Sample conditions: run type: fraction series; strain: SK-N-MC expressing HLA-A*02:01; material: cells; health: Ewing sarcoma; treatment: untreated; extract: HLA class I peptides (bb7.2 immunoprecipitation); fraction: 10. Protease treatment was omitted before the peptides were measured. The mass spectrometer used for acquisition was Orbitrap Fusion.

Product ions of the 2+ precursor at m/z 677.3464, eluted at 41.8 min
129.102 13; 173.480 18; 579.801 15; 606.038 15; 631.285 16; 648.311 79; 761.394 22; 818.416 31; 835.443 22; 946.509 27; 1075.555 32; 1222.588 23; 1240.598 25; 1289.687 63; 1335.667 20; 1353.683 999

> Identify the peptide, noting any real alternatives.
RVYNDIGKEM[Oxidation]L
Match confidence: 0.99
Other possibilities: -

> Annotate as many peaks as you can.
b5-NH3 = 631.29; b5 = 648.31; b6 = 761.39; b7 = 818.42; b8 = 946.51; b9 = 1075.56; b10 = 1222.59; prec = 1353.68

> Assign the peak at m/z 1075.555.
For m/z 1075.555, the assignment is b9: the first 9 residues (RVYNDIGKE), charge 1+.

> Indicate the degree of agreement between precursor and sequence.
Calculation gives m/z 677.3452, hence an error of +1.8 ppm.